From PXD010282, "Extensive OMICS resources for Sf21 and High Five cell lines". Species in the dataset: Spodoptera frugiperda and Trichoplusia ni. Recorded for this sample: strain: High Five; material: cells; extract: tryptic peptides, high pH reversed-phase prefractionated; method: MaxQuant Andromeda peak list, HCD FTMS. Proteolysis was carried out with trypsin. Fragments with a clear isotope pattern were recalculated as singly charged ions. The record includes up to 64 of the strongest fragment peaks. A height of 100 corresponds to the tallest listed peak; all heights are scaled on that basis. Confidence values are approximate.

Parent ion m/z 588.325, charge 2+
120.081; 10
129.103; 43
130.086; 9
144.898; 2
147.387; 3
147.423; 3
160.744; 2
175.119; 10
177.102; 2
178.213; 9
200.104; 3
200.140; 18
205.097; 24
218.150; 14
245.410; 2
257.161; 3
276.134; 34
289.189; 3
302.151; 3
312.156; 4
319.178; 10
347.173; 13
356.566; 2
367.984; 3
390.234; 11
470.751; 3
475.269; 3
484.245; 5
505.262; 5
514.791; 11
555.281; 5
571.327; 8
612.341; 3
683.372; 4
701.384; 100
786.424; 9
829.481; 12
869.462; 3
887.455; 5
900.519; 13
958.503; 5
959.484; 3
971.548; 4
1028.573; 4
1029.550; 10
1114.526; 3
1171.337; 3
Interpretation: FGAAKPVDTAAK 0.99
Elemental formula: C53H86N14O16
Explained intensity: 87%
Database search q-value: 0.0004
Specificity: one end was not made by the enzyme
Labelled peaks: 701.384 [y7] | 129.103 [y1-H2O] | 276.134 [b3] | 205.097 [b2] | 200.140 [y2-H2O] | 218.150 [y2] | 347.173 [b4] | 900.519 [y9] | 829.481 [y8] | 390.234 [y4] | 514.791 [y11²⁺] | 319.178 [a4] | 120.081 [imm. F] | 1029.550 [b11] | 130.086 [y1-NH3] | 786.424 [b8] | 484.245 [internal PVDTA] | 958.503 [b10] | 505.262 [y5] | 555.281 [internal PVDTAA] | 887.455 [b9] | 971.548 [y10] | 683.372 [y7-H2O] | 312.156 [internal PVD] | 1028.573 [y11] | 869.462 [b9-H2O] | 475.269 [b5] | 200.104 [internal GAA] | 289.189 [y3] | 470.751 [b10-H2O²⁺] | 177.102 [a2]